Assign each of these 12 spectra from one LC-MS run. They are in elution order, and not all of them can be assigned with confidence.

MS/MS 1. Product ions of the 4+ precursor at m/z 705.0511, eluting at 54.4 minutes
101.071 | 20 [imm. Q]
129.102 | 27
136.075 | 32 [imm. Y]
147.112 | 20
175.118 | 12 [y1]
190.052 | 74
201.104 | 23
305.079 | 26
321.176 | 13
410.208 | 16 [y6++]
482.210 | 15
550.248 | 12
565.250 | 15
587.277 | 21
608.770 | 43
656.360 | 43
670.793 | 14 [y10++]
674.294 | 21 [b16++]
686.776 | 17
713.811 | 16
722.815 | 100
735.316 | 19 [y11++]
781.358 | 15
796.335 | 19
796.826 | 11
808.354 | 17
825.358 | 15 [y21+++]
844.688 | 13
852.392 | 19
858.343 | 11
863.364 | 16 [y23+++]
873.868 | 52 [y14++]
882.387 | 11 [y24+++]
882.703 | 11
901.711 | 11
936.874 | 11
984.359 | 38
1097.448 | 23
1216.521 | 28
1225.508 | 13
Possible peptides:
1. GGGGGGGGRNEDVGGYEQDYDDRPEFR via the M+1 peak (likely)
2. GGGGGGGGRN[Deamidated]EDVGGYEQDYDDRPEFR (long shot)

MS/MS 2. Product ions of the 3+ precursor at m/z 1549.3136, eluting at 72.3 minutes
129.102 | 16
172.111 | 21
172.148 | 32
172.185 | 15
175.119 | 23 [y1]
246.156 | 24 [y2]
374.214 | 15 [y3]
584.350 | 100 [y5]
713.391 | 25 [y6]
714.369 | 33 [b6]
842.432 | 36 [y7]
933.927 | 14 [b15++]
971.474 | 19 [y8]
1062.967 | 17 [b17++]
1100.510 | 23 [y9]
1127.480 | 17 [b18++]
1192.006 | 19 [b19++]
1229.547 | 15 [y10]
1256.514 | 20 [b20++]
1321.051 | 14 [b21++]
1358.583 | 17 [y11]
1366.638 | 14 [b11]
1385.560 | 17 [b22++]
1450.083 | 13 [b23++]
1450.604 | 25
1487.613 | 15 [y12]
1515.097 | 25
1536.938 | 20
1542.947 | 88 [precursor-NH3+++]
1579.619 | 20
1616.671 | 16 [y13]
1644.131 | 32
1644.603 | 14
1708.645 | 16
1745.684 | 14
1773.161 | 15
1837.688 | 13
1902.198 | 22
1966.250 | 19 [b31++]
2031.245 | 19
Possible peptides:
1. VLKEEDKHEEELEEEEEEEEEEEEEEEEEEEEPLQAR via the M+2 peak (near certain)
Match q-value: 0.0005

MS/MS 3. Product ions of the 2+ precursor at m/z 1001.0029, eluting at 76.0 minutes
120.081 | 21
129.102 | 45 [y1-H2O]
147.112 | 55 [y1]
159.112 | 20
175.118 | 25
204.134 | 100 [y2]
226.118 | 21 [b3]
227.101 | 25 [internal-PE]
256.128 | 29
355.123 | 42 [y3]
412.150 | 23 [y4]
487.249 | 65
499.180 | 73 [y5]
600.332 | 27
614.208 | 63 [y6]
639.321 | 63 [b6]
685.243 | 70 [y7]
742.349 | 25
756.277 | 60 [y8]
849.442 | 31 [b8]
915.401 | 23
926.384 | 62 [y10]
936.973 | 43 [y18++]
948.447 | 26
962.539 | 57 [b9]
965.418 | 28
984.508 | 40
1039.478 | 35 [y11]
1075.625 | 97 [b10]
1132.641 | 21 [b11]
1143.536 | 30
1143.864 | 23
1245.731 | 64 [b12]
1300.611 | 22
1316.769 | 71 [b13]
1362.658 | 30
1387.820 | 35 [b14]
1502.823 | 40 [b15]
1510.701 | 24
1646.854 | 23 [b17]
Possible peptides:
1. AGPEQRPIIIGLAADSGC[Trioxidation]GK (very likely)
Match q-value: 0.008

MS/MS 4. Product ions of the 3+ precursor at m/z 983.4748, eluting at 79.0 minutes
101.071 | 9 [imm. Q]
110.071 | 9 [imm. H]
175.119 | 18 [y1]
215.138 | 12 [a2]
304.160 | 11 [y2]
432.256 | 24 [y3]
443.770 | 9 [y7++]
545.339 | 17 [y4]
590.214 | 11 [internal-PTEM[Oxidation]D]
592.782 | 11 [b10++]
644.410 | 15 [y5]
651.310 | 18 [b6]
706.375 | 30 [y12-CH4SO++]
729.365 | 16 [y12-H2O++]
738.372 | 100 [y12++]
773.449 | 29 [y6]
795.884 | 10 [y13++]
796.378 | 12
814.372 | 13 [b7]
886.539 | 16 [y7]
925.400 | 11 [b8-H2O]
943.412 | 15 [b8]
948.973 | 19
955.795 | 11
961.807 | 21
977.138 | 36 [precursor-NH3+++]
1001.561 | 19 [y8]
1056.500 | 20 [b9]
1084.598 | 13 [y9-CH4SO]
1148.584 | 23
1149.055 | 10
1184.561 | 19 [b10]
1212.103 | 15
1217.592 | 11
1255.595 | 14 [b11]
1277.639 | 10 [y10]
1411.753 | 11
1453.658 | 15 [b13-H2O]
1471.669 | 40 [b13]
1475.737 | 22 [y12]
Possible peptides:
1. ELDGVHYELQATDPTEM[Oxidation]DIEVIKER via the M+2 peak (near certain)
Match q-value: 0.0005

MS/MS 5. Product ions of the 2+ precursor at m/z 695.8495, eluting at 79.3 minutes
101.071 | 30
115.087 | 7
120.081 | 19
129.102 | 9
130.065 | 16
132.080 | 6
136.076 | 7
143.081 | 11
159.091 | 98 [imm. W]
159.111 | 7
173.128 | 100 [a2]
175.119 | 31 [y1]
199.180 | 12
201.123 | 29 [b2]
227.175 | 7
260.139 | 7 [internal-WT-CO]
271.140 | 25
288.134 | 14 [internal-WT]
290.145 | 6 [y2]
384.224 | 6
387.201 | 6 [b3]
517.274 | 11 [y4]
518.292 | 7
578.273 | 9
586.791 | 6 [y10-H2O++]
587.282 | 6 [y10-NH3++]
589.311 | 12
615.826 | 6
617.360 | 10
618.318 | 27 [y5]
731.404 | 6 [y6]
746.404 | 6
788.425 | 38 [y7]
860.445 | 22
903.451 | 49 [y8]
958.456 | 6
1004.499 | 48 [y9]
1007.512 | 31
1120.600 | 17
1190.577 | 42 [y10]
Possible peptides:
1. TVWTDGLTNLDR (near certain)
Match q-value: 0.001

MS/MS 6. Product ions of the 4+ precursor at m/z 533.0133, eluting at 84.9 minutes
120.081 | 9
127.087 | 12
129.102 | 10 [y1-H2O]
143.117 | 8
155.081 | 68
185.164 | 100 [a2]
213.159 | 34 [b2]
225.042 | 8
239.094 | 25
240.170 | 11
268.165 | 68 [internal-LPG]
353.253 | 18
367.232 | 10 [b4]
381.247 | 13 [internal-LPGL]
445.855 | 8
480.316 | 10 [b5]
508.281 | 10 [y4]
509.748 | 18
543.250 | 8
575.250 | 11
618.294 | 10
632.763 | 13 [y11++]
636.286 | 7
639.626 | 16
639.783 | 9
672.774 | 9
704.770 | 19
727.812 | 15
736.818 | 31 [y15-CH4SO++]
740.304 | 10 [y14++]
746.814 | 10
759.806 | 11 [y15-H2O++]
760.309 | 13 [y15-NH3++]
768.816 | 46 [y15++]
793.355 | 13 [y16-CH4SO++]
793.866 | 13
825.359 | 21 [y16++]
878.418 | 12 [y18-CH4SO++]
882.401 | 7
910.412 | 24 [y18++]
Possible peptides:
1. VLPGLIGGSADLASSNMTLM[Oxidation]K + a calcium ion in place of two protons (+37.947 Da) (site open) (long shot)

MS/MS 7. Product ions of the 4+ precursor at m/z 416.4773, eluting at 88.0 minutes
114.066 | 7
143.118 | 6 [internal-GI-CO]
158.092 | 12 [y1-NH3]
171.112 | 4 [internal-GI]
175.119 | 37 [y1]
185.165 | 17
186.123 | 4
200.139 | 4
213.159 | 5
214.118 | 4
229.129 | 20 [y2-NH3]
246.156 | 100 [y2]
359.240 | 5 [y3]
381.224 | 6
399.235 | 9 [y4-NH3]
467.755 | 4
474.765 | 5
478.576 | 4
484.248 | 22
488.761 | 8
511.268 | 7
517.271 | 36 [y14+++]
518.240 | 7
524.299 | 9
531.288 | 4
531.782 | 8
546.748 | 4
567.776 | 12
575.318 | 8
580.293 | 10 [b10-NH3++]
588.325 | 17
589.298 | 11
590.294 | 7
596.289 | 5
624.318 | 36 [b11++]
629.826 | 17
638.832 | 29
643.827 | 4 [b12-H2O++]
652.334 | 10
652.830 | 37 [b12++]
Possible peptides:
1. LLRNMSRSSMAGIAR (very likely)

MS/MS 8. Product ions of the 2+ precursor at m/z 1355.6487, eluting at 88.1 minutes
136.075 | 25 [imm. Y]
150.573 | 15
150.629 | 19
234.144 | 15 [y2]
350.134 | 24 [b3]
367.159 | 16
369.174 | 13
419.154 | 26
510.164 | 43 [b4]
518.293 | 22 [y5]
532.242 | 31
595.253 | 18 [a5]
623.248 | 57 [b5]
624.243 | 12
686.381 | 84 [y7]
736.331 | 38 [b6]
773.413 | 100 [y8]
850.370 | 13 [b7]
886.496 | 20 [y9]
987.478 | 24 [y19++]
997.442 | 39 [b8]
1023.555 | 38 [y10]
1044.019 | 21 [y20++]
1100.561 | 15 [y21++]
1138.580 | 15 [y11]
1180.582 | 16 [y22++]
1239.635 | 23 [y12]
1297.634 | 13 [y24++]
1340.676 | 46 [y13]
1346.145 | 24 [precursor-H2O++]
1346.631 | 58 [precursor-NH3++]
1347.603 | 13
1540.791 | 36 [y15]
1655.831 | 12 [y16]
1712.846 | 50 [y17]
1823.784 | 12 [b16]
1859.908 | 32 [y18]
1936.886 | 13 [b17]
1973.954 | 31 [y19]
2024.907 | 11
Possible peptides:
1. DAYC[Carbamidomethyl]LLNFGDSITTDHISPAGNISK via the M+1 peak (near certain)
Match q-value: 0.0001

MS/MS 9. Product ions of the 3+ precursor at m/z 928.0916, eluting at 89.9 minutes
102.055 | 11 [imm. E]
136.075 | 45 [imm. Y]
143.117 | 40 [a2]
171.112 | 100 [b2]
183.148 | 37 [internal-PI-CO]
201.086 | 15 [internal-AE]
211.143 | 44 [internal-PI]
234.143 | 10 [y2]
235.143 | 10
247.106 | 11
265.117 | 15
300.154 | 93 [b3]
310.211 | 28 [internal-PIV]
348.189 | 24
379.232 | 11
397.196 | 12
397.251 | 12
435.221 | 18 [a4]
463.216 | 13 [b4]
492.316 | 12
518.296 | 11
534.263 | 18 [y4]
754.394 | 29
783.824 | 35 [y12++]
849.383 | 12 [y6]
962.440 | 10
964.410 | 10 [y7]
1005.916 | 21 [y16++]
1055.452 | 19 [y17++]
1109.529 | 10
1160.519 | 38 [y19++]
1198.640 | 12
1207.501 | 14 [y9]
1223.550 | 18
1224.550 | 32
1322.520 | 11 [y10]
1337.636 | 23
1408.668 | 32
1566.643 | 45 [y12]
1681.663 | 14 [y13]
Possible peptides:
1. VAEYPIVSIEDPFDQDDWEHYSK (near certain)
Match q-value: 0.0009

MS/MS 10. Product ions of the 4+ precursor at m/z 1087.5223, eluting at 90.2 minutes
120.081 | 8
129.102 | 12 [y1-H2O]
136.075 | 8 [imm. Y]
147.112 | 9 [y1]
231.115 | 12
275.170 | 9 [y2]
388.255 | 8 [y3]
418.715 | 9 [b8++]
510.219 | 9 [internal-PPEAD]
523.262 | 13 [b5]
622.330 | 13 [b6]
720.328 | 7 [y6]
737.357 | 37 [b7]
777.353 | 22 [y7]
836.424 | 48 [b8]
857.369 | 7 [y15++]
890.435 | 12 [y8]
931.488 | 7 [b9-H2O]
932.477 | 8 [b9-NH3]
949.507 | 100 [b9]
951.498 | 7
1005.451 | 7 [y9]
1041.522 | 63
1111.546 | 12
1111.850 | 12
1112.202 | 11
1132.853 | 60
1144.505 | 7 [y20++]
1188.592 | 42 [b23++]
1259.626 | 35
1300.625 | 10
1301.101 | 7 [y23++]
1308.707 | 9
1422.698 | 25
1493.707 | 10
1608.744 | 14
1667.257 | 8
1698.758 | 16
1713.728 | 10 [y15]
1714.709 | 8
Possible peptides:
1. HSNALVDVLPPEADSSISLLTQ[Deamidated]SEKPDVSYM[Oxidation]DIGGC[Carbamidomethyl]DIQK via the M+1 peak (likely)
2. HSNALVDVLPPEADSSISLLTQSEKPDVSYM[Oxidation]DIGGC[Carbamidomethyl]DIQK via the M+2 peak (long shot)

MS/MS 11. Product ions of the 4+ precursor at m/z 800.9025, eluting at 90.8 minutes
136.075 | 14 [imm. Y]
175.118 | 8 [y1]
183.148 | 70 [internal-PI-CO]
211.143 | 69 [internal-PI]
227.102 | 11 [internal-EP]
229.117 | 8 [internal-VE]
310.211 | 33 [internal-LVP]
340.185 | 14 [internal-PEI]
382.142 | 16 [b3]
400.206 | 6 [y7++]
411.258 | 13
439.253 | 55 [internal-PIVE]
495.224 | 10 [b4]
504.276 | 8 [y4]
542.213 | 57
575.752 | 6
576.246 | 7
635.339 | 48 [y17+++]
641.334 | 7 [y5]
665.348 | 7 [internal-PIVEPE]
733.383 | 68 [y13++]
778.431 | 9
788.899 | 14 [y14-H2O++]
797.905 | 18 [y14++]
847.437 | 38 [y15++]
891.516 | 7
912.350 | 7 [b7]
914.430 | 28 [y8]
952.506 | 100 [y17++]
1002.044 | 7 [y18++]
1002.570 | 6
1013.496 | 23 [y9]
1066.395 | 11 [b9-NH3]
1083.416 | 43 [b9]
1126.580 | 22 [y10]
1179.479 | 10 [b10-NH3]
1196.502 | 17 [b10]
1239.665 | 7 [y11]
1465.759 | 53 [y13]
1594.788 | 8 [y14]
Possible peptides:
1. YAM[Oxidation]IC[Carbamidomethyl]QENGLVPIVEPEILVDGTHSIER via the M+2 peak (near certain)
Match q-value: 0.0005

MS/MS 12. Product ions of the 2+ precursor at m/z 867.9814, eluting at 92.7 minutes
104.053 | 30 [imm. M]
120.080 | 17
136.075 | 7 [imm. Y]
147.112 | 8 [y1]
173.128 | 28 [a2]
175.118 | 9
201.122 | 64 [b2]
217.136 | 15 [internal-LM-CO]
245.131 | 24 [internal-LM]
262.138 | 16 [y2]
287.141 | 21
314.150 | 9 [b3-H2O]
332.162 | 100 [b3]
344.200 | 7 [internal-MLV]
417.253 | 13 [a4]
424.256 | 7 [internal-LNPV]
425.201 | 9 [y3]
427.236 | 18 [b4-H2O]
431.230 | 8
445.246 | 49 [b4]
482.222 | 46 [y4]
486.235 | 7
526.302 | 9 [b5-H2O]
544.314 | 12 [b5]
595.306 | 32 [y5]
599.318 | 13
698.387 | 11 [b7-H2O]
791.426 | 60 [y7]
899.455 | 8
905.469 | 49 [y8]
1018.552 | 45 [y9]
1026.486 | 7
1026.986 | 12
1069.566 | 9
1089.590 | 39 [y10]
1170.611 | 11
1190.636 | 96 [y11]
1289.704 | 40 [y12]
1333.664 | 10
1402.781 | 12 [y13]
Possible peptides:
1. SLMLVTALNPVIGYDK via the M+1 peak (near certain)
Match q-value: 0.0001

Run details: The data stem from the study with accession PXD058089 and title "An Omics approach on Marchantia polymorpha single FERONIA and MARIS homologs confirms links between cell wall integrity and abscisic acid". The material is from Marchantia polymorpha. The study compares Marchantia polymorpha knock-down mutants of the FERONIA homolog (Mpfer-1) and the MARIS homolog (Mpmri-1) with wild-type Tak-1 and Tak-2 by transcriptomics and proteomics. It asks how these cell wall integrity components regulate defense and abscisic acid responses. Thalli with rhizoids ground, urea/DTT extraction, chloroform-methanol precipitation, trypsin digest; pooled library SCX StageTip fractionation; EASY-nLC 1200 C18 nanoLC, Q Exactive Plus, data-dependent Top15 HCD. Conditions of this sample: run type: fraction series; material: thallus with rhizoids; pooled conditions: Tak-1, Tak-2, Mpfer-1, Mpmri-1; extract: strong cation exchange fractionation; fraction: SCX fraction 7. Protease for the digest: trypsin. Spectra from Q Exactive Plus, fragmentation method HCD.